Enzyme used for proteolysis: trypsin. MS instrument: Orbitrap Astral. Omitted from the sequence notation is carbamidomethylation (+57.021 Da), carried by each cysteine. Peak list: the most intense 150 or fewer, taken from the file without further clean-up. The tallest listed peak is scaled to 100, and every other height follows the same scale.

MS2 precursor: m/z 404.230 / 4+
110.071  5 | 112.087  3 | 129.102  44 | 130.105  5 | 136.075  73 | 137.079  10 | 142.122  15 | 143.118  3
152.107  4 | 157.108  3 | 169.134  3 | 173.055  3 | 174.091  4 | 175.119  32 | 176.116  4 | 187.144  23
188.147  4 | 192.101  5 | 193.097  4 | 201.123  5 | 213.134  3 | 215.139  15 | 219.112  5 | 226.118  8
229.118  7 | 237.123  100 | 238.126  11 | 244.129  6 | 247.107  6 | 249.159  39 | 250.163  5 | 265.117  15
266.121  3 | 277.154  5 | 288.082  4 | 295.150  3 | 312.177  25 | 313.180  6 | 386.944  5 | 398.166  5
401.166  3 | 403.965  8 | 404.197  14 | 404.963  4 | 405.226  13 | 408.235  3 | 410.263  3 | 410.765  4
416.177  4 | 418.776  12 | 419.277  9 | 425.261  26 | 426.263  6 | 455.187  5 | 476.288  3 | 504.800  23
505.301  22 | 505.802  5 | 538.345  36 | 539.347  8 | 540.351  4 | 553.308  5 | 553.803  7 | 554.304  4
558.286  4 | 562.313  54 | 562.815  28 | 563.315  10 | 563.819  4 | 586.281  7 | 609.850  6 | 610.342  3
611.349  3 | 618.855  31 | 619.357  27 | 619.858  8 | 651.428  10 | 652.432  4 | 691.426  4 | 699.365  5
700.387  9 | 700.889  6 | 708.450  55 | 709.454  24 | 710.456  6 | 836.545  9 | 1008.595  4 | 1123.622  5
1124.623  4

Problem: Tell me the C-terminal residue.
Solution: R (arginine).

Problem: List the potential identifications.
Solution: ITYIDGDKGILLHR [secure]

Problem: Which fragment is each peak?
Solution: 110.071 is Imm-H, 112.087 is Imm-R-NH3, 136.075 is Imm-Y, 137.079 is Imm-Y isotope, 157.108 is y1-H2O, 173.055 is internal-DG, 175.119 is y1, 187.144 is a2, 188.147 is a2 isotope, 201.123 is internal-ID-CO, 213.134 is y3 2+, 215.139 is b2, 229.118 is internal-ID, 237.123 is internal-TY-CO, 238.126 is internal-TY-CO isotope, 244.129 is internal-DK, 247.107 is internal-TY-H2O, 249.159 is internal-YI-CO, 250.163 is internal-YI-CO isotope, 265.117 is internal-TY, 266.121 is internal-TY isotope, 277.154 is internal-YI, 288.082 is internal-DGD, 295.150 is y2-NH3, 312.177 is y2, 313.180 is y2 isotope, 401.166 is internal-IDGD, 408.235 is y3-NH3, 410.263 is y7-NH3 2+, 416.177 is internal-DGDK, 418.776 is y7 2+, 419.277 is y7 2+ isotope, 425.261 is y3, 426.263 is y3 isotope, 476.288 is y8 2+, 504.800 is y9 2+, 505.301 is y9 2+ isotope, 505.802 is y9 2+ 2nd isotope, 538.345 is y4, 539.347 is y4 isotope, 540.351 is y4 2nd isotope, 553.308 is y10-H2O 2+, 553.803 is y10-NH3 2+, 554.304 is y10-NH3 2+ isotope, 562.313 is y10 2+, 562.815 is y10 2+ isotope, 563.315 is y10 2+ 2nd isotope, 563.819 is y10 2+ 3rd isotope, 609.850 is y11-H2O 2+, 610.342 is y11-NH3 2+, 618.855 is y11 2+, 619.357 is y11 2+ isotope, 619.858 is y11 2+ 2nd isotope, 651.428 is y5, 652.432 is y5 isotope, 691.426 is y6-NH3, 700.387 is y12 2+, 700.889 is y12 2+ isotope, 708.450 is y6, 709.454 is y6 isotope, 710.456 is y6 2nd isotope, 836.545 is y7, 1008.595 is y9, 1123.622 is y10, 1124.623 is y10 isotope

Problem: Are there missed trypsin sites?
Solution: The sequence shows 1: after K8.

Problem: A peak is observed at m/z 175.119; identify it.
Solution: At m/z 175.119 the ion is y1, which denotes the last residue (R), charge 1+.